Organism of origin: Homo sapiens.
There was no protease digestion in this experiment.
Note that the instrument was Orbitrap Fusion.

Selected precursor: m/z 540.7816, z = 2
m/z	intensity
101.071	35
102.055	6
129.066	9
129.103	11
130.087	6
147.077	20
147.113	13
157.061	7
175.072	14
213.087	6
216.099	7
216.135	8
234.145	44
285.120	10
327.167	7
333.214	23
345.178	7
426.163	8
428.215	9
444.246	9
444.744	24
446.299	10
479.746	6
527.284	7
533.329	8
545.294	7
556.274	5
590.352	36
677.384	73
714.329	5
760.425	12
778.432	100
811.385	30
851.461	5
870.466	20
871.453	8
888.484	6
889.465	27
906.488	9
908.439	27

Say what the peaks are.
- y1, 147.113
- y2, 234.145
- y3, 333.214
- y4, 446.299
- y5, 533.329
- y6, 590.352
- y7, 677.384
- y8, 778.432
- y9, 906.488
- b2, 175.072
- y1-H2O, 129.103
- y1-NH3, 130.087
- y2-H2O, 216.135
- y8-H2O, 760.425
- y9-H2O, 888.484
- y9-NH3, 889.465
- y9-H2O(2+), 444.744
- b2-H2O, 157.061
- b3-H2O, 285.120
- a2, 147.077
- internal SQ, 216.099
- internal SGSL, 345.178
- imm Q, 101.071

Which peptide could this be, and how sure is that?
SSQTSGSLVSK
Estimated probability: 0.99
Lower-ranked matches: none found

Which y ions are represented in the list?
y1, y2, y3, y4, y5, y6, y7, y8 and y9.

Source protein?
CDKN2A-interacting protein (CDKN2AIP, Q9NXV6), residues 376 to 386.

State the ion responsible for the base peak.
Ion: y8. m/z: 778.432. Corresponds to the last 8 residues (TSGSLVSK), charge 1+.

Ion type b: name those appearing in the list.
b2.